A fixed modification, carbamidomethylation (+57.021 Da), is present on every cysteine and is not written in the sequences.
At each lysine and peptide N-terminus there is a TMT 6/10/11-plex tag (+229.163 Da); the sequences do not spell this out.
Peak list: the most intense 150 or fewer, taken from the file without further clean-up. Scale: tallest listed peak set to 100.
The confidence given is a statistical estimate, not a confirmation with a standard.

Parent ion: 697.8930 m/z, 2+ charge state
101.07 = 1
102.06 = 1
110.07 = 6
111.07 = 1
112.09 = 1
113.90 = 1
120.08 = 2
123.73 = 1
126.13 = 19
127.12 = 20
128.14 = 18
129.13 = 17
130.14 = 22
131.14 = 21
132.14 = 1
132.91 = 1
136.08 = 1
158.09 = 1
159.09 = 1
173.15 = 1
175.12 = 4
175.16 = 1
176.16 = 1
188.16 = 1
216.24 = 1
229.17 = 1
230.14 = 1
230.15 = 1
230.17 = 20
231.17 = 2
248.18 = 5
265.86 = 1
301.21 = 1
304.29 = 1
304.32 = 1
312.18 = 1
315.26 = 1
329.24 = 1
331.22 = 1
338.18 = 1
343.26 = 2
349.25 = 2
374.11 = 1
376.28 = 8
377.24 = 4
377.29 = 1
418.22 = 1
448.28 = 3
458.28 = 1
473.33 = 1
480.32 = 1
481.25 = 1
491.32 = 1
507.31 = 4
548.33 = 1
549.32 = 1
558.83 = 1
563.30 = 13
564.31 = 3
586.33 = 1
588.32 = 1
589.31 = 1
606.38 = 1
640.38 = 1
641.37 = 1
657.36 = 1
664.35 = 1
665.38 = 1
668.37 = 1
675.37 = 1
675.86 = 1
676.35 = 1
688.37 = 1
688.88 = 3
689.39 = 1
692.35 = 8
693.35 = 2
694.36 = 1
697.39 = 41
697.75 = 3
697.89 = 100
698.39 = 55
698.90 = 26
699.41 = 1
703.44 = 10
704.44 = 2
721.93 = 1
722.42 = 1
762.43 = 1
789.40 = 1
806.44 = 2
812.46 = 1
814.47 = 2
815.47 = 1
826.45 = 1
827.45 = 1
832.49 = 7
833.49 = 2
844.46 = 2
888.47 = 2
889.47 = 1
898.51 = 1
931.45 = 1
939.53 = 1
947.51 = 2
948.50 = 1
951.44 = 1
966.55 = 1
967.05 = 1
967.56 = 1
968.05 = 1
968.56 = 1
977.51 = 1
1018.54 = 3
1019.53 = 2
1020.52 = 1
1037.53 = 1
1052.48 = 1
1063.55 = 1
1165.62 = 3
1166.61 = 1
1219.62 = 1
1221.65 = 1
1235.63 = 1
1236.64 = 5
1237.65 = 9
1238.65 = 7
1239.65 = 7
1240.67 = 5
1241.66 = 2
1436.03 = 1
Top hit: FADEPVMK (very high)
Modifications: only the fixed ones
Elemental formula: C58[13C]8H105N11[15N]2O17S
Precursor error: +2.4 ppm
Intensity explained: 66%
Bonds covered: 7 of 7
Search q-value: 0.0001
Protein: Cytochrome P450 20A1 (Cyp20a1, Q6P7D4)
Location: 389-396
Taxon: Rattus norvegicus
Measured neutral mass: 1393.771 Da
Residues whose order the peaks leave open: none
Peak annotations:
697.89  prec^2
698.39  prec^2 M+1
130.14  tag reporter
131.14  tag reporter
230.17  tag ion
127.12  tag reporter
126.13  tag reporter
128.14  tag reporter
129.13  tag reporter
563.30  b3
703.44  y4
376.28  y1
692.35  b4
832.49  y5
377.24  b1
507.31  y2
1018.54  y7
688.88  prec-H2O^2
564.31  b3 M+1
448.28  b2
888.47  b6
947.51  y6
349.25  a1
814.47  y5-H2O
833.49  y5 M+1
704.44  y4 M+1
120.08  Imm-F
231.17  tag ion M+1
693.35  b4 M+1
689.39  prec-H2O^2 M+1
606.38  y3
789.40  b5
815.47  y5-H2O M+1
664.35  a4
889.47  b6 M+1
132.14  tag reporter M+1
102.06  Imm-E

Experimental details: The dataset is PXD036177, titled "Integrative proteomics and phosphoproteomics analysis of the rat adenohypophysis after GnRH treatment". This one is from Rattus norvegicus. Experimental condition: material: adenohypophysis; multiplexed conditions: negative control and GnRH (gonadorelin) treated. The digestion used trypsin. Tandem mass spectra were obtained on Q Exactive HF by means of HCD fragmentation.